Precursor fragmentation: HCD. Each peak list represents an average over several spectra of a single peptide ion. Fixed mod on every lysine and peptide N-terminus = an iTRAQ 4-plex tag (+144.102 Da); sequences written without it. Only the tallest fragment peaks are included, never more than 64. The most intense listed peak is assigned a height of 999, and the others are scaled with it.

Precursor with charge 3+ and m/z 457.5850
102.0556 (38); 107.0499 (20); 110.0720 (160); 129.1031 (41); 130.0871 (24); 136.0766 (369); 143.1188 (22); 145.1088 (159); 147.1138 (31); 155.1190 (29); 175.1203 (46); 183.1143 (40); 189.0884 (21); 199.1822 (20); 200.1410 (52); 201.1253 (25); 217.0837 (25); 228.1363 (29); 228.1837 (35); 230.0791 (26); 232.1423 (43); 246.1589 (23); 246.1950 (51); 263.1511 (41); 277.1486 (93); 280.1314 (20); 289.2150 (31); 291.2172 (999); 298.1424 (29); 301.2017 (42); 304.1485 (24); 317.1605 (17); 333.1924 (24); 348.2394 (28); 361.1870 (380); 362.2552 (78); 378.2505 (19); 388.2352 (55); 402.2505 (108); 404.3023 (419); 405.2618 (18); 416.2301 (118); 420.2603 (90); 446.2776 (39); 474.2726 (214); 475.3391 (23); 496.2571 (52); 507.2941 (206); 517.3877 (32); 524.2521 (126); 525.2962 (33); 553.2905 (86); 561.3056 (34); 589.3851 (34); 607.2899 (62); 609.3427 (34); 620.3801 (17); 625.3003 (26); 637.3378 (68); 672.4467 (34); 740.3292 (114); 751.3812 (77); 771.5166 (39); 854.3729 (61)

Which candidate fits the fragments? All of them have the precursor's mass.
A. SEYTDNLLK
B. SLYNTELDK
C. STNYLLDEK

Option A, SEYTDNLLK.

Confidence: 0.99
Peak annotations: [(102.0556, "immonium E"), (136.0766, "immonium Y"), (145.1088, "cleaved tag"), (189.0884, "internal TD-CO"), (200.1410, "internal NL-CO"), (217.0837, "internal TD"), (228.1363, "internal NL"), (230.0791, "internal DN"), (232.1423, "b1+"), (291.2172, "y1+"), (333.1924, "a2+"), (361.1870, "b2+"), (404.3023, "y2+"), (496.2571, "a3+"), (517.3877, "y3+"), (524.2521, "b3+"), (561.3056, "y8-H2O++"), (607.2899, "b4-H2O+"), (625.3003, "b4+"), (740.3292, "b5+"), (854.3729, "b6+")]